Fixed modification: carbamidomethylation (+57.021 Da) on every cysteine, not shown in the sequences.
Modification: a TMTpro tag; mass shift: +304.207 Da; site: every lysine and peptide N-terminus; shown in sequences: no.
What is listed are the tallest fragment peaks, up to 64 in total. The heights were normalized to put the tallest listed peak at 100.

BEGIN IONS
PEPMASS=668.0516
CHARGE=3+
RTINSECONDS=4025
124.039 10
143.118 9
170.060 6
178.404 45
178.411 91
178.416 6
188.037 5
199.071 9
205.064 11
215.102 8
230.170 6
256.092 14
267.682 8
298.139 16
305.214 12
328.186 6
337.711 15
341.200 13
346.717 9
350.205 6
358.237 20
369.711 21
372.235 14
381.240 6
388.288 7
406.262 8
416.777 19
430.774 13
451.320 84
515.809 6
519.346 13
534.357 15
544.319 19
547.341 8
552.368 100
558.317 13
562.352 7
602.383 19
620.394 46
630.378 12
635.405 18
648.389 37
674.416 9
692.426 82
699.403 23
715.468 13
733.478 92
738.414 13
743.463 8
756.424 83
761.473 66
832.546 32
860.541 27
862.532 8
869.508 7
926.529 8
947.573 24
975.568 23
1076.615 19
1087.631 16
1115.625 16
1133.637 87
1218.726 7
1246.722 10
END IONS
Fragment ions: no ion series assigned
Call: none found

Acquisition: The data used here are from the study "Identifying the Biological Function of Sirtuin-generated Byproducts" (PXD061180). Sample source (organism): Homo sapiens. The peptides come from proteins digested with trypsin. Precursors were fragmented using HCD; instrument: Orbitrap Fusion Lumos.